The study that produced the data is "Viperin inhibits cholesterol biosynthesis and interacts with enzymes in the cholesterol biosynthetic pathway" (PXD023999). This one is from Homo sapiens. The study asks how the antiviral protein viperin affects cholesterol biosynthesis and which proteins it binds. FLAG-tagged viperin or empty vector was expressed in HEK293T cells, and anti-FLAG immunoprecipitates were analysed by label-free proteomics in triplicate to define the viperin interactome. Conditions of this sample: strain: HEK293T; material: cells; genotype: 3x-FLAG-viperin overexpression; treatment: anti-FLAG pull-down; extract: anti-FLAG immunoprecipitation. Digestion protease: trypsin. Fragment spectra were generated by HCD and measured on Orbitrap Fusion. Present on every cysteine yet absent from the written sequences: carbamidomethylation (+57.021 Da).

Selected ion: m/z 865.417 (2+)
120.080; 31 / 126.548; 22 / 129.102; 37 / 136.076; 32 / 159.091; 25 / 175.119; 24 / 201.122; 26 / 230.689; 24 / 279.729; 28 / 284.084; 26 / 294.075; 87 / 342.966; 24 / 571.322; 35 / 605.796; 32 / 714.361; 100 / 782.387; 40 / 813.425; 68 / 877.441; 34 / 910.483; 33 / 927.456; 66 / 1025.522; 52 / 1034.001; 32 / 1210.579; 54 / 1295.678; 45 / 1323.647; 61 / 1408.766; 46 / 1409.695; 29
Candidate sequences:
- IMRPTDVPDQGLLCD (prob. 99%)
Mods: only the fixed ones | Molecular formula: C72H120N20O25S2 | Backbone bonds with an ion: 7 of 14
Ions assigned:
mz,ion
714.361,b(6)
294.075,y(2)
813.425,b(7)
1323.647,b(12)
1210.579,b(11)
1025.522,b(9)
1295.678,a(12)
910.483,b(8)
605.796,b(11)^2